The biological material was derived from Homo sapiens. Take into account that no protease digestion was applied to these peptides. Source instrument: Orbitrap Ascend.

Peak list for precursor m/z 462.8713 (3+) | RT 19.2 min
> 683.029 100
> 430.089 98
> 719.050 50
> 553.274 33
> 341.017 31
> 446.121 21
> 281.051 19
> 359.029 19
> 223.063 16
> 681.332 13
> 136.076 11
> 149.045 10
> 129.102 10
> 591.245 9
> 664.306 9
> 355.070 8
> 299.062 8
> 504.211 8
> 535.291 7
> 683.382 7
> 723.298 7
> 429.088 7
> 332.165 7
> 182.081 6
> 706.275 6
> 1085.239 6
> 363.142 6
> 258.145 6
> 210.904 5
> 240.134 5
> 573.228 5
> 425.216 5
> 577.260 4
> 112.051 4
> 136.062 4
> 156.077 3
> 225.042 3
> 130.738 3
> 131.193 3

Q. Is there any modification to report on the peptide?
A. No reportable modification.

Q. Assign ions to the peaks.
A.
182.08 y1 +Y
425.22 y3 +RS
553.27 y4 +Q
681.33 y5 +Q
258.15 b2 +KE
504.21 b4 +MD
591.25 b5 +S
706.28 b6 +D
664.31 y5-17
332.17 y5-18^2+
240.13 b2-18
136.08 immonium Y

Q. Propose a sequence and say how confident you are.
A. KEMDSDQQRSY
Conf.: 99%
Close rivals: none close

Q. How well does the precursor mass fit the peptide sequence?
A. The computed m/z is 462.8700; the error is therefore +2.8 ppm.

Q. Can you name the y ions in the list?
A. y1, y3, y4 and y5.

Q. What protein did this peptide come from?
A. CDK5 regulatory subunit-associated protein 2 (CDK5RAP2, Q96SN8), residues 1037 to 1047.